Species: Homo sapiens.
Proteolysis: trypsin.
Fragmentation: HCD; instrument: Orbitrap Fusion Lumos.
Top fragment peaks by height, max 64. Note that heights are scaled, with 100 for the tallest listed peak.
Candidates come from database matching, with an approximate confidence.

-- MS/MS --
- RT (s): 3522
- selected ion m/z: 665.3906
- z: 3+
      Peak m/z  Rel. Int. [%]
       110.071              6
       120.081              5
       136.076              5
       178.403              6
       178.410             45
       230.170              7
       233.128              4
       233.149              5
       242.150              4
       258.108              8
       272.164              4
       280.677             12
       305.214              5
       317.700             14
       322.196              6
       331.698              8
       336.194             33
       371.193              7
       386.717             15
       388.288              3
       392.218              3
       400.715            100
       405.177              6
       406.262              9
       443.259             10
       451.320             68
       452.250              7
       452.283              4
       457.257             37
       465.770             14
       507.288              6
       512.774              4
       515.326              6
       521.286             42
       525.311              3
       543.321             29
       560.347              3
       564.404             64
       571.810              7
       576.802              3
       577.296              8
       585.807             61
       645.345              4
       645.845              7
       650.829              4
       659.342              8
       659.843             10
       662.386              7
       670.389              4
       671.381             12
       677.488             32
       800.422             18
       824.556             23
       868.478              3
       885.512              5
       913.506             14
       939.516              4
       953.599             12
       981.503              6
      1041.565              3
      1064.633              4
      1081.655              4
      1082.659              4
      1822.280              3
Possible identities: {"[TMTpro]-THQELQEFLLK[TMTpro]": "secure, 99%"}
Modified residues: a TMTpro tag on the N-terminus and a TMTpro tag on K11 | Formula: C79[13C]14H150N18[15N]4O25 | Monoisotopic mass: 1993.1494 Da | Explained intensity: 75% | Backbone bonds with an ion: 10 of 10 | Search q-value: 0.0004 | Protein: Zinc finger CCHC domain-containing protein 2 (ZCCHC2, Q9C0B9) | Position in protein: 390-400 | Taxon: Homo sapiens | Precursor neutral mass: 1993.150 Da | Residues the ladder does not order: none
Interpreted peaks: 451.320 = y1 | 564.404 = y2 | 677.488 = y3 | 824.556 = y4 | 953.599 = y5 | 1081.655 = y6 | 406.262 = b1 | 543.321 = b2 | 272.164 = b2²⁺ | 671.381 = b3 | 336.194 = b3²⁺ | 800.422 = b4 | 400.715 = b4²⁺ | 913.506 = b5 | 457.257 = b5²⁺ | 1041.565 = b6 | 521.286 = b6²⁺ | 585.807 = b7²⁺ | 659.342 = b8²⁺ | 1064.633 = y6-NH3 | 525.311 = b2-H2O | 512.774 = b6-NH3²⁺ | 576.802 = b7-H2O²⁺ | 577.296 = b7-NH3²⁺ | 650.829 = b8-NH3²⁺ | 515.326 = a2 | 885.512 = a5 | 242.150 = LQ internal | 258.108 = QE internal | 371.193 = QEL internal | 405.177 = QEF internal | 110.071 = immonium H | 120.081 = immonium F | 305.214 = tag ion | 659.843 = b8²⁺ isotope | 1082.659 = y6 isotope